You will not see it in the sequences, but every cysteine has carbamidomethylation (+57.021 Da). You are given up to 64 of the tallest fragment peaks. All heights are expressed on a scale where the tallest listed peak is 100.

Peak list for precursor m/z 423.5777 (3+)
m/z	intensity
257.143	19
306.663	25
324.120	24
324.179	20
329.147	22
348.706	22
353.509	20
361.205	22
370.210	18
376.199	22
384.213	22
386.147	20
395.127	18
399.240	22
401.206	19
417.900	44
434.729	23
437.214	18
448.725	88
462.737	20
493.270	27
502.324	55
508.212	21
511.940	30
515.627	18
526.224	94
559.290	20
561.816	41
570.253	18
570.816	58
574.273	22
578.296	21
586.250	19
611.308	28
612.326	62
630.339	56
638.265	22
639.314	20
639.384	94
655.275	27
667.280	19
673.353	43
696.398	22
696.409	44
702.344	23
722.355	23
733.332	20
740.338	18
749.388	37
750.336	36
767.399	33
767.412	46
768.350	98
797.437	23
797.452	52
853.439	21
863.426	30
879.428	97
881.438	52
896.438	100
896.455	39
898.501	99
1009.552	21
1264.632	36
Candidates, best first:
#1 KLETTGHEIIK (prob. 0.99)
Mods: none | Elemental formula: C56H97N15O18 | Calculated mass: 1267.7136 Da | Error: -1.8 ppm | Matched intensity: 42% | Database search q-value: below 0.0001 | Source protein: Dihydrolipoyl dehydrogenase (lpdA, A0A3M7TG06) | Protein positions: 426-436 | Order not shown by the fragments: L2-E3
Assignments:
m/z 502.324: y4
m/z 639.384: y5
m/z 696.409: y6
m/z 348.706: y6^2
m/z 797.452: y7
m/z 898.501: y8
m/z 570.816: y10^2
m/z 630.339: b6
m/z 767.399: b7
m/z 384.213: b7^2
m/z 896.455: b8
m/z 448.725: b8^2
m/z 561.816: b10^2
m/z 612.326: b6-H2O
m/z 749.388: b7-H2O
m/z 879.428: b8-NH3
m/z 417.900: p-NH3^3
m/z 437.214: int GHEI

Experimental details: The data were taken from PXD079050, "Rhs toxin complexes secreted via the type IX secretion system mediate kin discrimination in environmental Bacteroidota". The sample derives from Chryseobacterium nematophagum. Overnight culture supernatants were filtered and proteins precipitated with TCA, then digested with trypsin by FASP. Peptides were run by nanoLC on a C18 Aurora column coupled to a timsTOF HT in DDA-PASEF mode. Conditions of this sample: material: culture supernatant (secreted proteins); time: overnight culture; extract: TCA precipitation. The protease here was trypsin. Instrument | timsTOF HT.